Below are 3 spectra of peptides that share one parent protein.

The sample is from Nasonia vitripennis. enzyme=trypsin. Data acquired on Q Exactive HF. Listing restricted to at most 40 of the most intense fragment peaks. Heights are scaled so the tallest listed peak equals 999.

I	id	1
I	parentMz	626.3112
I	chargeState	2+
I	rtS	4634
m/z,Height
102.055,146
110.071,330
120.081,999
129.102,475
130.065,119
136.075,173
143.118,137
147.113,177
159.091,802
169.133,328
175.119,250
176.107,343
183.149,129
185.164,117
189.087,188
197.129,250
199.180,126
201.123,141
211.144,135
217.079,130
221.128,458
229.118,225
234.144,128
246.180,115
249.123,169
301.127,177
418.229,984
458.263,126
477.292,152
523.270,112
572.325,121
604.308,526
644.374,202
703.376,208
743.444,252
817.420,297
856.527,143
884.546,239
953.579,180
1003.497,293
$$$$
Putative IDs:
#1 FTWNVWPSSK - 99%
Assigned peaks: 120.08 imm F, 129.10 y1-H2O, 147.11 y1, 159.09 imm W, 221.13 a2, 234.14 y2, 249.12 b2, 301.13 internal WN, 418.23 y4, 604.31 y5, 703.38 y6, 817.42 y7, 1003.50 y8
Further peaks fit a co-eluting peptide: IDAPLVLDQLR (2+, m/z 626.87): 175.12 y1, 229.12 b2, 644.37 y5, 743.44 y6, 856.53 y7, 953.58 y8

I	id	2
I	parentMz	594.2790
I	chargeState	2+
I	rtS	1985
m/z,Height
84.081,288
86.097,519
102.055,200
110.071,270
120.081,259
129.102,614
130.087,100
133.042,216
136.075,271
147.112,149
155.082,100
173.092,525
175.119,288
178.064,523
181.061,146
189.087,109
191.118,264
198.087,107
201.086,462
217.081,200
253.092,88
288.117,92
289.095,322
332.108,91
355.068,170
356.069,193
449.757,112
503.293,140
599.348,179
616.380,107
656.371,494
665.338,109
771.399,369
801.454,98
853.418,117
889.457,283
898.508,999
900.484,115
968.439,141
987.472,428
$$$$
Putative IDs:
#1 AESEDGPDVLR - 99%
Assigned peaks: 86.10 imm L/I, 102.06 imm E, 173.09 a2, 175.12 y1, 201.09 b2, 288.12 b3, 332.11 internal SED, 599.35 y5, 656.37 y6, 771.40 y7, 987.47 y9
Further peaks fit a co-eluting peptide: C(+57.02)QPNAITLNR (2+, m/z 593.80): 289.10 b2, 503.29 y4, 616.38 y5, 801.45 y7, 898.51 y8

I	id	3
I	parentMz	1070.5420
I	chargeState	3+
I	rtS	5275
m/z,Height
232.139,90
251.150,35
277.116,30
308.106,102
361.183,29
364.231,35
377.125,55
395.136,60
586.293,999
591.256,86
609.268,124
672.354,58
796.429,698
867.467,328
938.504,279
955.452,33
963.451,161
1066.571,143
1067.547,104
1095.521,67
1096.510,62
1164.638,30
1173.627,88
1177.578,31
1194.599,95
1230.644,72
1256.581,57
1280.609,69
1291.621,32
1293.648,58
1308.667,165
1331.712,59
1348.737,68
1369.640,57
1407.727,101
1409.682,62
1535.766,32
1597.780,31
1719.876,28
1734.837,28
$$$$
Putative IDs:
#1 FC(+57.02)SLTPSTTTALFFEVVNQQAAPIPQEGR - 90%
Assigned peaks: 232.14 y2, 277.12 internal FE, 308.11 b2, 361.18 y3, 377.13 b3-H2O, 395.14 b3, 586.29 y5, 591.26 b5-H2O, 609.27 b5, 796.43 y7, 867.47 y8, 938.50 y9, 1066.57 y10, 1096.51 b10, 1177.58 y11-NH3, 1280.61 b12, 1291.62 y12-NH3, 1308.67 y12, 1407.73 y13, 1409.68 b13-H2O

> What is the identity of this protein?
Protein transport protein SEC23 (100114786, A0A7M7GDQ9).

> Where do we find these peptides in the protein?
FTWNVWPSSK (19-28), FCSLTPSTTTALFFEVVNQQAAPIPQEGR (450-478), AESEDGPDVLR (535-545).

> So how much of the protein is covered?
Coverage 6% (50/773 residues).